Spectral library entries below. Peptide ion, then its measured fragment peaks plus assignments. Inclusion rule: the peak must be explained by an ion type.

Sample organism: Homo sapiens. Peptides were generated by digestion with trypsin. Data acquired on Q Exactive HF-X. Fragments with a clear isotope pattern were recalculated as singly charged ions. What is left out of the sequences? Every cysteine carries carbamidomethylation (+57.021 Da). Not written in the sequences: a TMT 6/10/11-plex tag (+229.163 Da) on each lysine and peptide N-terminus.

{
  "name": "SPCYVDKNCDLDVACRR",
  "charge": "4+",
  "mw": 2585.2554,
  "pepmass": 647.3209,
  "x": [112.087, 133.043, 136.076, 175.119, 230.096, 230.170, 258.091, 289.206, 317.201, 421.153, 474.224, 545.261, 562.287, 574.285, 644.330, 661.355, 709.354, 737.349, 747.366, 759.356, 776.381, 836.419, 872.440, 889.466, 951.445, 987.468, 1308.702, 1422.746, 1635.828, 1680.779, 1697.802, 1733.825, 1750.854, 1832.896, 1849.921, 1925.913, 2012.983, 2253.044, 2270.066, 2586.262],
  "int": [5, 2, 14, 15, 2, 15, 4, 5, 13, 2, 4, 8, 5, 14, 8, 77, 3, 7, 3, 7, 4, 2, 3, 35, 9, 2, 5, 4, 16, 2, 23, 3, 3, 2, 2, 19, 2, 2, 23, 100],
  "ann": ["immonium R-NH3", "immonium C(cam)", "immonium Y", "y1", "PC-CO internal", "cleaved tag", "PC internal", "a1", "b1", "PCY internal", "y3-NH3", "y4-NH3", "y4", "b3", "y5-NH3", "y5", "a4", "b4", "DKNC internal", "y6-NH3", "y6", "b5", "y7-NH3", "y7", "b6", "y8-NH3", "b7", "b8", "y11", "b10-NH3", "b10", "y12-NH3", "y12", "y13-NH3", "y13", "b12", "y14", "y16-NH3", "y16", "prec"]
}
Match confidence: 0.99

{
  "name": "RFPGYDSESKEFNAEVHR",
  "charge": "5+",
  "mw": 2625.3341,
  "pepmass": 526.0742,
  "x": [102.055, 110.071, 120.081, 136.076, 156.593, 158.092, 175.119, 206.127, 230.170, 237.134, 295.151, 300.155, 312.178, 394.220, 516.313, 517.767, 522.278, 540.289, 574.340, 611.326, 634.809, 670.388, 708.344, 725.368, 850.477, 872.435, 965.504, 1024.541, 1052.535, 1153.579, 1181.578, 1597.874, 1607.858, 1625.869, 1726.918, 1736.901, 1754.912, 1873.985, 1901.983, 1988.028, 1998.004, 2016.022, 2069.047, 2087.060, 2199.083, 2216.099],
  "int": [16, 17, 43, 6, 4, 4, 27, 4, 20, 4, 7, 4, 24, 3, 4, 5, 7, 20, 4, 19, 4, 5, 3, 6, 4, 3, 62, 4, 23, 8, 21, 26, 10, 61, 44, 6, 100, 15, 21, 7, 6, 41, 4, 9, 4, 3],
  "ann": ["immonium E", "immonium H", "immonium F", "immonium Y", "y2++", "y1-NH3", "y1", "y3++", "cleaved tag", "VH internal", "y2-NH3", "AEV internal", "y2", "y3-NH3", "b2-NH3", "b7-H2O++", "y4-H2O", "y4", "ESK internal", "y5", "b9++", "b4-NH3", "y6-NH3", "y6", "b5", "y7", "b6", "a7", "b7", "a8", "b8", "a10", "b10-H2O", "b10", "a11", "b11-H2O", "b11", "a12", "b12", "a13", "b13-H2O", "b13", "b14-H2O", "b14", "b15-NH3", "b15"]
}
Match confidence: 0.99